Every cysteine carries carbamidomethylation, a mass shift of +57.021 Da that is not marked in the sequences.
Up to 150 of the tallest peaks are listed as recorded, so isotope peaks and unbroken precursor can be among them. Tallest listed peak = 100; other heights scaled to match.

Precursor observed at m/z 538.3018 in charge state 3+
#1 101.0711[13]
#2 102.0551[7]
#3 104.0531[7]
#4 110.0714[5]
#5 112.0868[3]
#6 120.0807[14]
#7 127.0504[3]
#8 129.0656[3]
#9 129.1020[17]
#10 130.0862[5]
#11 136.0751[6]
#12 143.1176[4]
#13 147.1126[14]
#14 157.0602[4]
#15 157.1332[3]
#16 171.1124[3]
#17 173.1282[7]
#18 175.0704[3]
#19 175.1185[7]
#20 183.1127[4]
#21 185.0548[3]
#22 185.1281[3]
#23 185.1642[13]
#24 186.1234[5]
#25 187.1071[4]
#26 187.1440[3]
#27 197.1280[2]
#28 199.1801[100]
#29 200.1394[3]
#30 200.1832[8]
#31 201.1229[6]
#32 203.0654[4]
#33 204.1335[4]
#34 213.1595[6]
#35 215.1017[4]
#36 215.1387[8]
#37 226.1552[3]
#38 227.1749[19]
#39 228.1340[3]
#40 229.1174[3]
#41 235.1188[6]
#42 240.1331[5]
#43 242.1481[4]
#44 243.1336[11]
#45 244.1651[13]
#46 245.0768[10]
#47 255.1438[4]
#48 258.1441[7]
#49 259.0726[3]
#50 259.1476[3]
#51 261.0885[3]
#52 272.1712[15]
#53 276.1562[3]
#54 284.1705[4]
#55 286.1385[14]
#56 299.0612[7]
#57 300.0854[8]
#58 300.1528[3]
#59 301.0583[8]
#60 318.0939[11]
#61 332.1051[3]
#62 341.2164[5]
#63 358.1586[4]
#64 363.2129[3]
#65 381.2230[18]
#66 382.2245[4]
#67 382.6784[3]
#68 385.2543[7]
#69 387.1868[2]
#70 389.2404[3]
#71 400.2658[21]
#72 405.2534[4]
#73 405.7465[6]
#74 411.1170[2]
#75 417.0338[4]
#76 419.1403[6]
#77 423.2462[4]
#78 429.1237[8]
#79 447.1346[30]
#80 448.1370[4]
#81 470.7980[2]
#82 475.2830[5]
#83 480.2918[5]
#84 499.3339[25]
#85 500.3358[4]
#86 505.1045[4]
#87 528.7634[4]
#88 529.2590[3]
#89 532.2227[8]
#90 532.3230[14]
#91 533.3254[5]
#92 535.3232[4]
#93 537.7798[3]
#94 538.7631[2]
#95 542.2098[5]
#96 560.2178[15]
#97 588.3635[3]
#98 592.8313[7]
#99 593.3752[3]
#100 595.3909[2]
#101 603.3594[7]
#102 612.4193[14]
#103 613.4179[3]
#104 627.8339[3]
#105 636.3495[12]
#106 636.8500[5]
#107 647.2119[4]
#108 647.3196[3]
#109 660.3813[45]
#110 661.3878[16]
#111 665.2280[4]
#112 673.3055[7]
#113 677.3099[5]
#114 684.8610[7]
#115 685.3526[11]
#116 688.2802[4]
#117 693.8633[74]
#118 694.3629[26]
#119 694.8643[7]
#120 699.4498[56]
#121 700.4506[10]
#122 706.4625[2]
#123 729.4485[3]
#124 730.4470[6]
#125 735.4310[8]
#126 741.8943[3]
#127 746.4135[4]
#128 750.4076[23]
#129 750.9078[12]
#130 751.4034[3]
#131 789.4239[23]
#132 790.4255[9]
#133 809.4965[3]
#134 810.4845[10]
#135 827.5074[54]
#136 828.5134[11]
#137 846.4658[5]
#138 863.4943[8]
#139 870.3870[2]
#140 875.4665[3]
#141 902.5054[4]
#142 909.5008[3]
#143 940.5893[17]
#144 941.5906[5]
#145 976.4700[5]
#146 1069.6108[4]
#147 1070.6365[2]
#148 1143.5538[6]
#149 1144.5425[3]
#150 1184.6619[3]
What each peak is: 147.1126 y1 +K, 244.1651 y2 +P, 400.2658 y3 +R, 499.3339 y4 +V, 612.4193 y5 +I, 699.4498 y6 +S, 827.5074 y7 +Q, 940.5893 y8 +I, 470.7980 y8^2+, 535.3232 y9^2+ +E, 1184.6619 y10 +D, 592.8313 y10^2+, 636.3495 y11^2+ +S, 693.8633 y12^2+ +N[+0.9840], 750.4076 y13^2+ +I, 227.1749 b2 +II, 673.3055 b6, 129.1020 y1-H2O, 130.0862 y1-NH3, 226.1552 y2-H2O, 595.3909 y5-NH3, 809.4965 y7-H2O, 810.4845 y7-NH3, 405.2534 y7-H2O^2+, 405.7465 y7-NH3^2+, 627.8339 y11-NH3^2+, 684.8610 y12-H2O^2+, 685.3526 y12-NH3^2+, 741.8943 y13-NH3^2+, 199.1801 a2, 173.1282 int. SI-CO, 175.0704 int. N[+0.9840]S-CO, 183.1127 int. SI-H2O, 185.0548 int. N[+0.9840]S-H2O, 185.1642 int. IV-CO, 201.1229 int. SI, 203.0654 int. N[+0.9840]S, 213.1595 int. IV, 215.1387 int. EI-CO, 229.1174 int. IN[+0.9840], 242.1481 int. IQ, 243.1336 int. EI, 245.0768 int. DE, 318.0939 int. N[+0.9840]SD, 358.1586 int. DEI, 447.1346 int. N[+0.9840]SDE, 101.0711 immonium Q, 102.0551 immonium E, 112.0868 immonium R-NH3, 200.1832 a2 M+1, 448.1370 int. N[+0.9840]SDE M+1, 500.3358 y4 M+1, 613.4179 y5 M+1, 636.8500 y11^2+ M+1, 694.3629 y12^2+ M+1, 694.8643 y12^2+ M+2, 700.4506 y6 M+1, 750.9078 y13^2+ M+1, 751.4034 y13^2+ M+2, 828.5134 y7 M+1, 941.5906 y8 M+1
Proposed peptide: IIN[+0.9840]SDEIQSIVRPK (prob. 98%)
Modifications: deamidation on N3
Formula: C70H121N19O24
Precursor error: +0.2 ppm
Intensity explained: 60%
Backbone bonds with an ion: 13 of 13
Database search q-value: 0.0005
Protein match: Large ribosomal subunit protein uL4 C-terminal domain-containing protein (AXG93_2779s1090, A0A176W4M1)
Protein positions: 294-307
Measured neutral mass: 1611.884 Da
Stretches of unproven order: none

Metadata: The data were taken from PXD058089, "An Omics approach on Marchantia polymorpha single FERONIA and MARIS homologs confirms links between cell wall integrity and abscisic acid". Species sampled: Marchantia polymorpha. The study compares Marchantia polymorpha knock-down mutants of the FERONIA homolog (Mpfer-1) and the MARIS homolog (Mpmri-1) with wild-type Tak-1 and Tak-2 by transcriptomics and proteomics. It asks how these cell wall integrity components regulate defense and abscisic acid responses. The sample: run type: fraction series; material: thallus with rhizoids; pooled conditions: Tak-1, Tak-2, Mpfer-1, Mpmri-1; extract: strong cation exchange fractionation; fraction: SCX fraction 8. The protease used was trypsin. MS instrument: Q Exactive Plus | fragmentation: HCD.